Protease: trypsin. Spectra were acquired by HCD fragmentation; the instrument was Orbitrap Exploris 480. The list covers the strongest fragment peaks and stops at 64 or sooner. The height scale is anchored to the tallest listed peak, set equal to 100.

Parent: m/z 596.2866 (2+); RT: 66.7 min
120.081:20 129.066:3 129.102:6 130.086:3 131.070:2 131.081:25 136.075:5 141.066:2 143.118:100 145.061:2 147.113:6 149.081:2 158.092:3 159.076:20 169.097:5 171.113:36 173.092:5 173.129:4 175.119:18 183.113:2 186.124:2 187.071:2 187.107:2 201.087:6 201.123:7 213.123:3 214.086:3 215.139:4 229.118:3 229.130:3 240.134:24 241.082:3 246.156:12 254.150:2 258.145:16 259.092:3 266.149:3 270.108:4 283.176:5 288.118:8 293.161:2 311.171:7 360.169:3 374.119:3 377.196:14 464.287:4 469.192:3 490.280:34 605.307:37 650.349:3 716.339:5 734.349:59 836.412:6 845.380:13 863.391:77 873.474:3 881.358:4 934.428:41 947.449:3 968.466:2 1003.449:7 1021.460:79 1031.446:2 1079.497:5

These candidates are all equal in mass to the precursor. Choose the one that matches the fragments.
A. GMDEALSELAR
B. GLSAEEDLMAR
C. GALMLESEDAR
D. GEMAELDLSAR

Answer: B
Count of matched b and y ions: 2 for A, 11 for B, 3 for C and 3 for D.

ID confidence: high, 99%
Fragment assignments: {"SA-CO internal": 131.081, "SA-H2O internal": 141.066, "a2": 143.118, "y1-NH3": 158.092, "SA internal": 159.076, "b2": 171.113, "AE-CO internal": 173.092, "LS-CO internal": 173.129, "y1": 175.119, "LS-H2O internal": 183.113, "AE internal": 201.087, "LS internal": 201.123, "DL internal": 229.118, "y2-NH3": 229.130, "b3-H2O": 240.134, "EE-H2O internal": 241.082, "y2": 246.156, "b3": 258.145, "EE internal": 259.092, "SAE-H2O internal": 270.108, "SAE internal": 288.118, "b4-H2O": 311.171, "y3-NH3": 360.169, "EED internal": 374.119, "y3": 377.196, "y4": 490.280, "y5": 605.307, "y6-H2O": 716.339, "y6": 734.349, "y7-H2O": 845.380, "y7": 863.391, "y8": 934.428, "y9-H2O": 1003.449, "y9": 1021.460}